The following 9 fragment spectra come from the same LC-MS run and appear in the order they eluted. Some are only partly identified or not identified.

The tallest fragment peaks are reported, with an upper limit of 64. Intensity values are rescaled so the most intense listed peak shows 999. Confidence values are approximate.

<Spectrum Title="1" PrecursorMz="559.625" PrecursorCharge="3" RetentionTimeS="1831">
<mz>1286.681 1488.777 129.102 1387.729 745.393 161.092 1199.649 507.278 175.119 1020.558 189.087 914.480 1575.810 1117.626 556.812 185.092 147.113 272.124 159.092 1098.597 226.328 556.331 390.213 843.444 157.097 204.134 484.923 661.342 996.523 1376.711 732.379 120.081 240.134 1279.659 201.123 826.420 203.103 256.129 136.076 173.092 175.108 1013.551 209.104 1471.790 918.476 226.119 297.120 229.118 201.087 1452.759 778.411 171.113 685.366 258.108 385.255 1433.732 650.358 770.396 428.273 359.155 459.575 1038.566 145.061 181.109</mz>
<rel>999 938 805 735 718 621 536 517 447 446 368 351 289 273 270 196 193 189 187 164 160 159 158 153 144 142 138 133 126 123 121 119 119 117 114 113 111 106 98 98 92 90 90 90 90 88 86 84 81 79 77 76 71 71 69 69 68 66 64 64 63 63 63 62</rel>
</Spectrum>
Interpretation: TSTTSSVVASAEQPRR, 99%
Matched peaks: y1 (175.119), y3 (428.273), y4 (556.331), y7 (843.444), y8 (914.480), y9 (1013.551), y9^2+ (507.278), y10^2+ (556.812), y11 (1199.649), y12 (1286.681), y13 (1387.729), y14 (1488.777), y15 (1575.810), b2 (189.087), y7-NH3 (826.420), y9-NH3 (996.523), b3-H2O (272.124), a2 (161.092), int. VA (171.113), int. AE-CO (173.092), int. TT-CO (175.108), int. TT-H2O (185.092), int. AE (201.087), int. TT (203.103), int. QP (226.119), int. EQ (258.108), int. ASAE (359.155)

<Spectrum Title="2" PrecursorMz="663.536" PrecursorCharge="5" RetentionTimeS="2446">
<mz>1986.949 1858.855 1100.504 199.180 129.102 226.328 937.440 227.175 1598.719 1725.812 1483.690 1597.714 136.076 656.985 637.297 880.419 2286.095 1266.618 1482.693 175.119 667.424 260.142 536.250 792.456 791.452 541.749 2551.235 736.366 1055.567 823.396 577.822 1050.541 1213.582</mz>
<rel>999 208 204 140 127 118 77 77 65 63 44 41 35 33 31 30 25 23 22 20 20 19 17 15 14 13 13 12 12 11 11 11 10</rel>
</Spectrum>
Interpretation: VFQPPPPPPAPSGDAATEKDRGPGGQQPPQHR, 60%
Matched peaks: y1 (175.119), y22 (2286.095), y25 (2551.235)
Likely interfering peptide: IIYGGSVTGATC(+57.02)K (2+, m/z 663.84): b2 (227.175), y5 (536.250), y6 (637.297), y7 (736.366), y8 (823.396), y9 (880.419), y10 (937.440), y11 (1100.504), y12 (1213.582)

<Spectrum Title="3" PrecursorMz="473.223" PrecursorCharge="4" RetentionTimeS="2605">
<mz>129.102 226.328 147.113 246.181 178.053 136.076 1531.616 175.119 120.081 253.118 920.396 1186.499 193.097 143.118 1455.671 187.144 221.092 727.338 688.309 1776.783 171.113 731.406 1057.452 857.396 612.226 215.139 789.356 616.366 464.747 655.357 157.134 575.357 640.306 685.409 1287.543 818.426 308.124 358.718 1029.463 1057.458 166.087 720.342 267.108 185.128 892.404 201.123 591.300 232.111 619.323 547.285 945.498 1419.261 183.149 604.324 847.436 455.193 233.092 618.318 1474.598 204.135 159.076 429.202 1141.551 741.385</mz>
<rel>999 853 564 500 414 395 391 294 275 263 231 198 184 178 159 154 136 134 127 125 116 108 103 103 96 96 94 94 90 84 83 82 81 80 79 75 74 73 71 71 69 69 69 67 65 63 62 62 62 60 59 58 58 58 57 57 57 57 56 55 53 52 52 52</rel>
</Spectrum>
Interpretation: LGLMRDDTMHETEDVK, 90%
Matched peaks: y1 (147.113), y2 (246.181), y5 (591.300), y6 (720.342), y7 (857.396), y7^2+ (429.202), y15 (1776.783), b2 (171.113), y1-H2O (129.102), y10-H2O (1186.499), a2 (143.118)

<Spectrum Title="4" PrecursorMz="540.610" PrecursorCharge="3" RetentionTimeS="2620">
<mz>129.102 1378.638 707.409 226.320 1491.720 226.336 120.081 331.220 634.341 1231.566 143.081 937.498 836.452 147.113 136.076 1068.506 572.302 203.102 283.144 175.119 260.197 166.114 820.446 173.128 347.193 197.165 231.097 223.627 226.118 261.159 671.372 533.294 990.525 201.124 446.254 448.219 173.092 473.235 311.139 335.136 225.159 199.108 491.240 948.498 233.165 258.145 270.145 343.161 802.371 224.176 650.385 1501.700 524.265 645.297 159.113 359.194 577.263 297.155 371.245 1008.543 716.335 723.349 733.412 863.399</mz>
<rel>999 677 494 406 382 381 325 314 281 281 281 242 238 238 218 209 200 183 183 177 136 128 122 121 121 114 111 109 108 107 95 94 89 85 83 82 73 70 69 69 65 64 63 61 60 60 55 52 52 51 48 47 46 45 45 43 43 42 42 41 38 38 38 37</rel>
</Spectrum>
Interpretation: KLFYSTFATDDRR, 99%
Matched peaks: y1 (175.119), y2 (331.220), y2^2+ (166.114), y3^2+ (223.627), y8^2+ (491.240), y9 (1068.506), y10 (1231.566), y11 (1378.638), y12 (1491.720), b12^2+ (723.349), y6-NH3 (716.335), y7-NH3 (863.399), b2-H2O (224.176), b2-NH3 (225.159), b3-H2O (371.245), F immonium (120.081), Y immonium (136.076)

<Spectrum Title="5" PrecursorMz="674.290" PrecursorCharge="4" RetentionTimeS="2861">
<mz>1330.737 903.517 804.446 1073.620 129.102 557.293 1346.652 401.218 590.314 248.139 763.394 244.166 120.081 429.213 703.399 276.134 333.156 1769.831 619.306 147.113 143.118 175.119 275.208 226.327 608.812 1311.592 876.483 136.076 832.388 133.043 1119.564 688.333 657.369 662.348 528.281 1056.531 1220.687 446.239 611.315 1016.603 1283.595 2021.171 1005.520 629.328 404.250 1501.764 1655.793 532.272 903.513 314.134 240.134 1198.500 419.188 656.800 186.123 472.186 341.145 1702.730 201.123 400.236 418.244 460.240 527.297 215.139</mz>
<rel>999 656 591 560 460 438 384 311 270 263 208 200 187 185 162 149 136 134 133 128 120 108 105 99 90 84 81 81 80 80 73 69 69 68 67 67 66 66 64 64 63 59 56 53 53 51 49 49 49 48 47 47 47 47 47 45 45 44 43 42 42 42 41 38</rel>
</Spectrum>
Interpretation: YKDSAQKDDM(+15.99)IFEDC(+57.02)GSMPSEPK, 90%
Matched peaks: y1 (147.113), y2 (244.166), y4 (460.240), y5 (557.293), y6 (688.333), y8 (832.388), b10 (1198.500), b11 (1311.592), b14 (1702.730), y1-H2O (129.102), a11 (1283.595), F immonium (120.081), C(cam) immonium (133.043), Y immonium (136.076)
Likely interfering peptide: QFGIVTIGEEKK (2+, m/z 674.88): y2 (275.208), b2 (276.134), b3 (333.156), y3 (404.250), b4 (446.239), y5 (590.314), y6 (703.399), y7 (804.446), y8 (903.513), y9 (1016.603), y10 (1073.620), y11 (1220.687)

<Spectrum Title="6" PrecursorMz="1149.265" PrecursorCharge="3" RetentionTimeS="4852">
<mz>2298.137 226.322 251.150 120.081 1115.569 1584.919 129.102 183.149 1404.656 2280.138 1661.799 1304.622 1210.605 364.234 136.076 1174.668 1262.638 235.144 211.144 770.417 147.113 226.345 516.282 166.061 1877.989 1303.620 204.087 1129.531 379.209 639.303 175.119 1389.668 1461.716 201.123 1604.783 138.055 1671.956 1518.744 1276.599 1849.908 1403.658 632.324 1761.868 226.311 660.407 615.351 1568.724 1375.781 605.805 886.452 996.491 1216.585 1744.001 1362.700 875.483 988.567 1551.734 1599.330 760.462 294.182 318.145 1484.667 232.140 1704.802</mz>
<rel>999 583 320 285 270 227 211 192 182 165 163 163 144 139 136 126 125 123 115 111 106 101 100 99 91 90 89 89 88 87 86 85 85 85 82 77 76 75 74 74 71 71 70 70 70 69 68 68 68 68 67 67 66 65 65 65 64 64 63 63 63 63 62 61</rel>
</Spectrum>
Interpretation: LHLQSTDYGNFLANEASPLTVSVIDDKLKEK, 90%
Matched peaks: y1 (147.113), y6 (760.462), y7 (875.483), y8 (988.567), y10 (1174.668), y14 (1584.919), y15 (1671.956), b2 (251.150), b3 (364.234), b10 (1129.531), b11 (1276.599), b12 (1389.668), y1-H2O (129.102), int. HLQ (379.209), F immonium (120.081), Y immonium (136.076)

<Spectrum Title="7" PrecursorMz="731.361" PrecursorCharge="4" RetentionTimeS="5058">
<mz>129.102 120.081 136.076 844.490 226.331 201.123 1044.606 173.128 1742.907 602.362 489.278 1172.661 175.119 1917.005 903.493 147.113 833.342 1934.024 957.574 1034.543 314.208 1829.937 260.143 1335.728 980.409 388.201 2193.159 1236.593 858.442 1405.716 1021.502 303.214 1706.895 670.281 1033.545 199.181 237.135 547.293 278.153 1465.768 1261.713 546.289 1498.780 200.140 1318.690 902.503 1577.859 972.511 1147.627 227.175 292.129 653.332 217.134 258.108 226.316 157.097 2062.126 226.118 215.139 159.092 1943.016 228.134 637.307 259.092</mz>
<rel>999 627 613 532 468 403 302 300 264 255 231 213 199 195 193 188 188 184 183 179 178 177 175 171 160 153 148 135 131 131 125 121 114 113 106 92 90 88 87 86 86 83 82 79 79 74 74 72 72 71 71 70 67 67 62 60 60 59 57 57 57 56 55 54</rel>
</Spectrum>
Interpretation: VHC(+57.02)C(+57.02)LYFISPFGHGLRPLDVEFMK, 90%
Matched peaks: y1 (147.113), y2 (278.153), y5 (653.332), y13 (1498.780), y15 (1742.907), y16 (1829.937), y17 (1943.016), b2 (237.135), b5 (670.281), b6 (833.342), b7 (980.409), b17^2+ (1021.502), y1-H2O (129.102), F immonium (120.081), Y immonium (136.076)
Likely interfering peptide: MKQVEELYQSLLELGEKR (3+, m/z 731.72): y1 (175.119), b2 (260.143), y2 (303.214), b3 (388.201), y4 (489.278), y5 (602.362), y7 (844.490), b7 (858.442), y8 (957.574), y9 (1044.606), y10 (1172.661), b10 (1236.593), y11 (1335.728), y13 (1577.859), y14 (1706.895), y16 (1934.024), y17 (2062.126)

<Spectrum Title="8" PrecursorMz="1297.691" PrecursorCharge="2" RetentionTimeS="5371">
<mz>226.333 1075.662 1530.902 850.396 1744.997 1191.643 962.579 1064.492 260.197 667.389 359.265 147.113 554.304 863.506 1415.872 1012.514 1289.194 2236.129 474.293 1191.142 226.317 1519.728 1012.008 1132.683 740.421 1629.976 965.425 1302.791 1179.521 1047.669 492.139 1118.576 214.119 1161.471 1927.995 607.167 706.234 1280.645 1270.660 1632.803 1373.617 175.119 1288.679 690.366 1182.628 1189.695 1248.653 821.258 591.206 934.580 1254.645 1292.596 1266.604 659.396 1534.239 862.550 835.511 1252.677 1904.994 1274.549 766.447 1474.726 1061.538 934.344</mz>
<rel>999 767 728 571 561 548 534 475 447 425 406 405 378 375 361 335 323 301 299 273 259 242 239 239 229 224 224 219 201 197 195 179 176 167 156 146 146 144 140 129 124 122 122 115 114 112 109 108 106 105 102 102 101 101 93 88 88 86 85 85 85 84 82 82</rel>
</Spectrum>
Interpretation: VNPSRLPVVIGGLLDVDC(+57.02)SEDVIK, 99%
Matched peaks: y1 (147.113), y2 (260.197), y3 (359.265), y4 (474.293), y6 (690.366), y7 (850.396), y8 (965.425), y9 (1064.492), y10 (1179.521), y11 (1292.596), y14 (1519.728), y15 (1632.803), y18 (1927.995), y22^2+ (1191.142), b2 (214.119), b5 (554.304), b6 (667.389), b8 (863.506), b9 (962.579), b10 (1075.662), b11 (1132.683), b12 (1189.695), b13 (1302.791), b14 (1415.872), b15 (1530.902), b16 (1629.976), b17 (1744.997), b21 (2236.129), b21^2+ (1118.576), y22-NH3^2+ (1182.628), a8 (835.511), a9 (934.580), a10 (1047.669), parent-NH3^2+ (1289.194), int. DC(+57.02)SE (492.139), y22^2+ 13C (1191.643)

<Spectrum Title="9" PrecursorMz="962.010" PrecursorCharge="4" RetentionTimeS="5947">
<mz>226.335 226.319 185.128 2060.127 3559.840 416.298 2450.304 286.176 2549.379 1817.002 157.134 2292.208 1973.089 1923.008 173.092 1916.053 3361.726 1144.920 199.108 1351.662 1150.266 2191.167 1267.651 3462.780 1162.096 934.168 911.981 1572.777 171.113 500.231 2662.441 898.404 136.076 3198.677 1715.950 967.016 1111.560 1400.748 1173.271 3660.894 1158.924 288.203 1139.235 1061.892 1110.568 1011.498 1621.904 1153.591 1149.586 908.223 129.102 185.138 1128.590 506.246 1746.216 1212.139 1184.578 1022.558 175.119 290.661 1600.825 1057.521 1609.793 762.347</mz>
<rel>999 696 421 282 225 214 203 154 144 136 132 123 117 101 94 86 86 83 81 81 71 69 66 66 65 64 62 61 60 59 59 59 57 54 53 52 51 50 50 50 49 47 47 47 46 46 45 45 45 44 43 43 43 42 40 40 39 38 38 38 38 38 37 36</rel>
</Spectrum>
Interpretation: LATPTYGDLNHLVSATMSGVTTSLRFPGQLNADLRK, 90%
Matched peaks: y3 (416.298), y15 (1715.950), y16 (1817.002), y17 (1916.053), y18 (1973.089), y19 (2060.127), y20 (2191.167), y21 (2292.208), y23 (2450.304), y24 (2549.379), y25 (2662.441), y30 (3198.677), y31 (3361.726), y32 (3462.780), y33 (3559.840), y34 (3660.894), b2 (185.128), b3 (286.176), y1-H2O (129.102), a2 (157.134), parent^2+ (1923.008), int. TP-CO (171.113), int. AT (173.092), int. TP (199.108), Y immonium (136.076)

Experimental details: This sample is of Rattus norvegicus origin. Conditions of this sample: strain: Brown Norway; material: visual cortex; treatment: orchiectomy. Enzyme: trypsin. Mass spectrometer used: Orbitrap Exploris 480.